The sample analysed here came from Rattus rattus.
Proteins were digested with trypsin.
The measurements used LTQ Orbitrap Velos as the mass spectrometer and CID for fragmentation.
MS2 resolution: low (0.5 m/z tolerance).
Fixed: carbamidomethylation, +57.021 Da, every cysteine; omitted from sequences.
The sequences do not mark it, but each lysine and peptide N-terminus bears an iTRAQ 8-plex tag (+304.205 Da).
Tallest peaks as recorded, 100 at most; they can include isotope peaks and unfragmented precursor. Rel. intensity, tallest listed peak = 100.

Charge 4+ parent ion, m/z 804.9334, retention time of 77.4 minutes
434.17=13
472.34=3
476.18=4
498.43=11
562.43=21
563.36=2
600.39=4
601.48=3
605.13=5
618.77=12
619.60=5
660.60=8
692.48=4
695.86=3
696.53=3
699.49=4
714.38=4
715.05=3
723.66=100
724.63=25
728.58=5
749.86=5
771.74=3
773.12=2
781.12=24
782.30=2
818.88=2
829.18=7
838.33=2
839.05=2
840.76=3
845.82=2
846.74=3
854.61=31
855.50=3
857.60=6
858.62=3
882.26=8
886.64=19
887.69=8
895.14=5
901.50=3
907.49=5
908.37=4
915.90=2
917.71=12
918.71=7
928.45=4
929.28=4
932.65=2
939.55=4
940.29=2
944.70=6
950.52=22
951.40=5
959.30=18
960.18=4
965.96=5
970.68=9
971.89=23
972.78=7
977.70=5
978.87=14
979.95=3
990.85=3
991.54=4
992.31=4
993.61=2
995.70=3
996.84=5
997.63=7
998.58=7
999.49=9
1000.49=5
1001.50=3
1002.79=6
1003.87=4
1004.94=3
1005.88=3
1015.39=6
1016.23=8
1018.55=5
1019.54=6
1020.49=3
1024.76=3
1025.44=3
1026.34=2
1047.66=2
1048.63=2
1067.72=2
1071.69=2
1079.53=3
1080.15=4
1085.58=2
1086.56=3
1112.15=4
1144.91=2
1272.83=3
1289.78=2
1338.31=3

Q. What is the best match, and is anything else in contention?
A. EKEQLM(+15.99)ASDDFGRDLASVQALLR - almost certain, 99%

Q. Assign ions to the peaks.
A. y4 = 472.34; y5 = 600.39; y6 = 699.49; y8 = 857.60; y9 = 970.68; y10 = 1085.58; y13^2 = 723.66; y14^2 = 781.12; y17^2 = 917.71; b1 = 434.17; b3 = 995.70; b3^2 = 498.43; b4^2 = 562.43; b5^2 = 618.77; b10^2 = 886.64; y8+i = 858.62

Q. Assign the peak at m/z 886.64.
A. That peak, m/z 886.64, is b10^2: the first 10 residues (EKEQLMASDD), charge 2+.

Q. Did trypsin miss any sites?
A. The enzyme failed to cut after K2 and R13, giving a count of 2.

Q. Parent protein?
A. Spectrin alpha chain, non-erythrocytic 1 (Sptan1, P16086, Rattus norvegicus), residues 273 to 295; it is shared, with other genes numbering 2.